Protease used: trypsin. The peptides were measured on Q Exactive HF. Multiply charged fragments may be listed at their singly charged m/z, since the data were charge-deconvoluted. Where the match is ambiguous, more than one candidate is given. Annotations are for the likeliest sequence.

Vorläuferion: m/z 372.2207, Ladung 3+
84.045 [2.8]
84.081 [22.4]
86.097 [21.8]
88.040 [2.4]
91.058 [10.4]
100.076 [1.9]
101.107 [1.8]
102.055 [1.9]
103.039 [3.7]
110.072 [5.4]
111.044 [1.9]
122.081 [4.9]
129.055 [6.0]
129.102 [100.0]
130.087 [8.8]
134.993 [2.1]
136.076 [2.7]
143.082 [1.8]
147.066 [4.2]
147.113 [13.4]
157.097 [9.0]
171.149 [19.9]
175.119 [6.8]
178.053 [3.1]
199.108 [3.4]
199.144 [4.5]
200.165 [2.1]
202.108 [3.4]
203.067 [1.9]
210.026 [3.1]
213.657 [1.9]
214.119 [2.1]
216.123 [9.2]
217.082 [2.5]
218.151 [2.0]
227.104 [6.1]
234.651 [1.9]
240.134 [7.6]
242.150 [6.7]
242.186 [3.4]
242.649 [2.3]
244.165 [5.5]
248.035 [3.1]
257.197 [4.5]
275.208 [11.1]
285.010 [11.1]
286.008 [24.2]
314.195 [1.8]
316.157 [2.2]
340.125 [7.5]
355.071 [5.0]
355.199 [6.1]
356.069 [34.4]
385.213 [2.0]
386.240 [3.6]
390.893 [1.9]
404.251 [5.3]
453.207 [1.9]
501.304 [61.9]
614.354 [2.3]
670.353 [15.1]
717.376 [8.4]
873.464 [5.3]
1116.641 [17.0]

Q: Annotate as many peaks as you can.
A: y1 +K at 147.113; y2 +K at 275.208; y3 +E at 404.251; y4 +P at 501.304; y6 +TD at 717.376; y8 +GV at 873.464; b2 +LK at 242.186; b6 at 614.354; y1-H2O at 129.102; y1-NH3 at 130.087; y2-H2O at 257.197; y3-H2O at 386.240; y4-H2O++ at 242.150; PEK internal at 355.199; Imm-E-H2O at 84.045; Imm-K-NH3 at 84.081; Imm-L/I at 86.097; Imm-D at 88.040; Imm-K at 101.107; Imm-E at 102.055

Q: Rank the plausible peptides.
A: LKGVTDPEKK
Assignment confidence: 99%

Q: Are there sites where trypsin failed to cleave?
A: Cleavage did not occur after K2 and K9; the total is 2.

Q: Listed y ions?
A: y1, y2, y3, y4, y6 and y8.

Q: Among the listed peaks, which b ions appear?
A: b2 and b6.